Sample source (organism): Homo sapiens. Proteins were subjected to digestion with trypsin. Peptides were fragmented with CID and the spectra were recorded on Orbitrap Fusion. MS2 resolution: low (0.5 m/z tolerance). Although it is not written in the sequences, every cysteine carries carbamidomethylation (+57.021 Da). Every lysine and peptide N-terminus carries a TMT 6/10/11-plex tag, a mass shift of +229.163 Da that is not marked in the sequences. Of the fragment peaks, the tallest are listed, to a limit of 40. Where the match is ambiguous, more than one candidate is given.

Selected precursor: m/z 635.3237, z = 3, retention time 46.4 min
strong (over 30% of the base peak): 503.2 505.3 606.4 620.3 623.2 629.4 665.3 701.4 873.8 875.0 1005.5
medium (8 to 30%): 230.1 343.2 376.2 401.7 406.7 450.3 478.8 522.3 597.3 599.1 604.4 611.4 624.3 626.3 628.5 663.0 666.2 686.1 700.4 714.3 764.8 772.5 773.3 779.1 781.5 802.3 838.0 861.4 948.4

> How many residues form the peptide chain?
13 amino acid residues.

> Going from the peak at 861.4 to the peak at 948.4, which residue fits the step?
A gap of 87.0 fits serine (S), residue mass 87.0.

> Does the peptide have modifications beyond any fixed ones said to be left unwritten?
No, nothing to report.

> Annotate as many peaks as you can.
{"629.4": "precursor-H2O+++", "665.3": "y3", "620.3": "b10++", "1005.5": "b8", "701.4": "y11++", "505.3": "y2", "503.2": "b2 or b8++", "522.3": "y7++", "781.5": "y12++", "861.4": "b6", "401.7": "y4++", "376.2": "y1", "802.3": "y4", "611.4": "b10-H2O++", "700.4": "b11++", "450.3": "y5++", "714.3": "b5", "666.2": "y3 isotope", "948.4": "b7", "478.8": "y6++", "764.8": "b12++", "343.2": "b1", "772.5": "y12-H2O++"}

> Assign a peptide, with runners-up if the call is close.
1) LCPGGFSGPHCEK, very strong

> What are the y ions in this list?
y1, y2, y3, y4, y5, y6, y7, y11 and y12.

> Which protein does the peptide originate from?
Agrin (AGRN, O00468), residues 1846 to 1858.

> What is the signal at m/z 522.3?
At m/z 522.3: y7++, corresponding to the last 7 residues (SGPHCEK), charge 2+.

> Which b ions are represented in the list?
b1, b5, b6, b7, b8, b10, b11 and b12.